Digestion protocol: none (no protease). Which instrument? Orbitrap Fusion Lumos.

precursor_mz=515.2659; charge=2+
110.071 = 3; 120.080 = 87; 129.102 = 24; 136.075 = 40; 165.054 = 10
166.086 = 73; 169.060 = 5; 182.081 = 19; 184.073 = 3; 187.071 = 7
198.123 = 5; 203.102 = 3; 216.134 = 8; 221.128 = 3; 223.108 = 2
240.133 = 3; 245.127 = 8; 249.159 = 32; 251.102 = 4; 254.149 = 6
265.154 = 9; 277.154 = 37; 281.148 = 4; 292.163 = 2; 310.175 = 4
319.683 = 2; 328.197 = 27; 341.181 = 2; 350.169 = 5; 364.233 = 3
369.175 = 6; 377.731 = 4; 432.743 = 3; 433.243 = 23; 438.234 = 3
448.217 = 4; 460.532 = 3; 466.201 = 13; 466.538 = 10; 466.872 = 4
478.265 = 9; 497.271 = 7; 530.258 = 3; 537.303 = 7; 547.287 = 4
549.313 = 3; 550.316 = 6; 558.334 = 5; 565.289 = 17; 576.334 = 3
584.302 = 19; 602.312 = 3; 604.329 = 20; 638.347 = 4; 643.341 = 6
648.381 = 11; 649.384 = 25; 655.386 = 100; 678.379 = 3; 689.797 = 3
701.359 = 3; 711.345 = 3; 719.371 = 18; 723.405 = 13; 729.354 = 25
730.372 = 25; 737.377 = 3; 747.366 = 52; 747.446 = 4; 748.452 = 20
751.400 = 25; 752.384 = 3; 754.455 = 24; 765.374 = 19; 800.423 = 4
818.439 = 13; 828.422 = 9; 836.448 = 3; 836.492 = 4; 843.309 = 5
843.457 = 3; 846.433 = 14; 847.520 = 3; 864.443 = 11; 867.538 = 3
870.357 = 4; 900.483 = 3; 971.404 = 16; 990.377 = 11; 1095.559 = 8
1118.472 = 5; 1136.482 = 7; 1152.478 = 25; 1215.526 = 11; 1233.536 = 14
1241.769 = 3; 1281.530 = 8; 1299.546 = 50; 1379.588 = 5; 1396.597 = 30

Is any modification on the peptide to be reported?
No, there is none to report.

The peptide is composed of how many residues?
9 residues long.

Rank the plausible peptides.
#1 EGISKSYVF (0.99)

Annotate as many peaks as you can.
{"120.080": "imm(F)", "136.075": "imm(Y)", "166.086": "y1", "169.060": "b2-18", "187.071": "b2", "265.154": "y2", "350.169": "internal-SYV", "369.175": "b4-18", "478.265": "internal-KSYV", "497.271": "b5-18", "584.302": "b6-18", "602.312": "b6", "643.341": "y5", "730.372": "y6", "737.377": "a7", "747.366": "b7-18", "765.374": "b7", "836.448": "a8", "843.457": "y7", "846.433": "b8-18", "864.443": "b8", "900.483": "y8"}
Looks chimeric with: ILHANVVVY [z=2] - y1 182.081, y2 281.148, b3 364.233, b5 549.313, b6 648.381, b7 747.446